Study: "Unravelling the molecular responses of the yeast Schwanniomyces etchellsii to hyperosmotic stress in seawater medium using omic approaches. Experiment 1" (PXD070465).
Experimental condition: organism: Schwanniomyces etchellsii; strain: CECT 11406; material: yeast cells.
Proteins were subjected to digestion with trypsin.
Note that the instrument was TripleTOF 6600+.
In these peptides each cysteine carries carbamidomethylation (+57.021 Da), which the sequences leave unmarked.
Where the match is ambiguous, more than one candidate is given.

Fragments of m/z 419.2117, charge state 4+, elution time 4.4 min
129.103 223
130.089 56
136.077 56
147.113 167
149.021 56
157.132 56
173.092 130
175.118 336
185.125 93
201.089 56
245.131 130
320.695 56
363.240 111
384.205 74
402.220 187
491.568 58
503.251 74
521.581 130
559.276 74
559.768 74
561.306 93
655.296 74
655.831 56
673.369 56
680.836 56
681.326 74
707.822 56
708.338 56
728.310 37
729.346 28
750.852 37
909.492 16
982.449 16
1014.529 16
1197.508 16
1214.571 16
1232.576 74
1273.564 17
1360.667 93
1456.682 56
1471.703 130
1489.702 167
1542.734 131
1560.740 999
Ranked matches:
#1 LAEKDHERDSQFAK (99%)
Modifications: none
Formula: C71H112N22O25
Share of listed intensity explained: 55%
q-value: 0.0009
Peak assignments: y1+ at 147.113, y9++ at 559.276, y10+ at 1232.576, y11+ at 1360.667, y11++ at 680.836, y12+ at 1489.702, y13+ at 1560.740, b2+ at 185.125, b12+ at 1456.682, y1-H2O+ at 129.103, y10-H2O+ at 1214.571, y12-H2O+ at 1471.703, y13-H2O+ at 1542.734, a2+ at 157.132, internal-AE-CO at 173.092, internal-AE at 201.089